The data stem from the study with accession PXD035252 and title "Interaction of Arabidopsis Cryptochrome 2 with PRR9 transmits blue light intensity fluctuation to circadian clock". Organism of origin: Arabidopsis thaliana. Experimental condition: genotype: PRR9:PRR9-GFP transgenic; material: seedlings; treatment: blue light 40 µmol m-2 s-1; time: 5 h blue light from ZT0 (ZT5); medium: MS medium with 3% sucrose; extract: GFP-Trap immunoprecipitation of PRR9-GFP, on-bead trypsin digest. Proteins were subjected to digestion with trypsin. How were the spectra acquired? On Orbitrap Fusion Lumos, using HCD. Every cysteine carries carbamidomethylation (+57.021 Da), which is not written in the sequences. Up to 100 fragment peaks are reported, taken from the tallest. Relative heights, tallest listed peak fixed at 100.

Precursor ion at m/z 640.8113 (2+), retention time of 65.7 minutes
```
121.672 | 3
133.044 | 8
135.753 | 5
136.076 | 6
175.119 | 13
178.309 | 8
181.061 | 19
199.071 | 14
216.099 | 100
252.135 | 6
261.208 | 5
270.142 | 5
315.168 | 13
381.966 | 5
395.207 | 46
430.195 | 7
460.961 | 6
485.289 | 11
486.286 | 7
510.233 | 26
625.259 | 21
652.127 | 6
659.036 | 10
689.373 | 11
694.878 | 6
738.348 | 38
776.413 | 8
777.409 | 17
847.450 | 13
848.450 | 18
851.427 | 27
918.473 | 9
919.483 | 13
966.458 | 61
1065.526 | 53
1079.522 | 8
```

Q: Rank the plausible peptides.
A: SQVDILDDGYR, probability 99%

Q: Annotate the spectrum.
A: 216.099 = b2, 966.458 = y8, 1065.526 = y9, 395.207 = y3, 738.348 = y6, 851.427 = y7, 510.233 = y4, 625.259 = y5, 199.071 = b2-NH3, 315.168 = b3, 175.119 = y1, 430.195 = b4, 136.076 = imm Y

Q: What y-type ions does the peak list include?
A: y1, y3, y4, y5, y6, y7, y8 and y9.

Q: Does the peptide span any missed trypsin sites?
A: No missed cleavages.